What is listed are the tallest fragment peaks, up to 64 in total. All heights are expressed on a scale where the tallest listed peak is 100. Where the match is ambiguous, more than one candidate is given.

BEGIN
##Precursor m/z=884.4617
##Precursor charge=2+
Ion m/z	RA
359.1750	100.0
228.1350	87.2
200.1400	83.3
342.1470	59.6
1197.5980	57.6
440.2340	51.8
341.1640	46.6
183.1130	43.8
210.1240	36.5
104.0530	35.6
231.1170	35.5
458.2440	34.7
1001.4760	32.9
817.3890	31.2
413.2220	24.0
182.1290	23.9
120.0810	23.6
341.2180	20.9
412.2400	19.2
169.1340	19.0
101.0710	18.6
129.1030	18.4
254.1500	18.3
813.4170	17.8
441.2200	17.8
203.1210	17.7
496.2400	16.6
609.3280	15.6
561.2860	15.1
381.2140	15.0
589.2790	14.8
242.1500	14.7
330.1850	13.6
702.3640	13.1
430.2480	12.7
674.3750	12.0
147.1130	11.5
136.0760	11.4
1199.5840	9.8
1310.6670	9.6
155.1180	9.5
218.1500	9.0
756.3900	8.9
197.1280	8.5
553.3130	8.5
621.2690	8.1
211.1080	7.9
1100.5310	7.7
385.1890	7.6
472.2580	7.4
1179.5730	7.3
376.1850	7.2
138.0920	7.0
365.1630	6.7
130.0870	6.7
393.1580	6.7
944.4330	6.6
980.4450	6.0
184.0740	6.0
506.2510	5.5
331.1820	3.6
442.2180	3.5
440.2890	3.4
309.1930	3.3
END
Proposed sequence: QVMVIPVGMGFLDYAK
Match confidence: high
Mods: none
Chemical formula: C82H130N18O21S2
Matched intensity: 75%
Cleavages seen: 12 of 15
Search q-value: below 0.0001
Protein: threonine--tRNA ligase (NCU02380, V5IKE8)
Matched peaks: a1 = 101.0710, imm(M) = 104.0530, imm(F) = 120.0810, y1-H2O = 129.1030, y1-NH3 = 130.0870, imm(Y) = 136.0760, y1 = 147.1130, PV-CO internal = 169.1340, PV internal = 197.1280, a2 = 200.1400, VM-CO internal = 203.1210, b2-H2O = 210.1240, b2-NH3 = 211.1080, y2 = 218.1500, b2 = 228.1350, VM internal = 231.1170, PVG internal = 254.1500, VMV internal = 330.1850, a3 = 331.1820, b3-H2O = 341.1640, b3-NH3 = 342.1470, b3 = 359.1750, FLD internal = 376.1850, y3 = 381.2140, PVGM internal = 385.1890, GMGF internal = 393.1580, a4 = 430.2480, b4-H2O = 440.2340, b4-NH3 = 441.2200, b4 = 458.2440, y4 = 496.2400, b5-H2O = 553.3130, PVGMGF internal = 589.2790, y5 = 609.3280, y6 = 756.3900, y7 = 813.4170, y9 = 1001.4760, y11 = 1197.5980

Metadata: Taxon: Neurospora crassa. Experimental condition: strain: FGSC 2489; genotype: wild type; medium: Vogel's salts, pre-grown on 2% sucrose; treatment: D-galacturonic acid + L-rhamnose; dose: 1 mM each; time: 2 minute. The sample was digested using trypsin. Instrument = Q Exactive.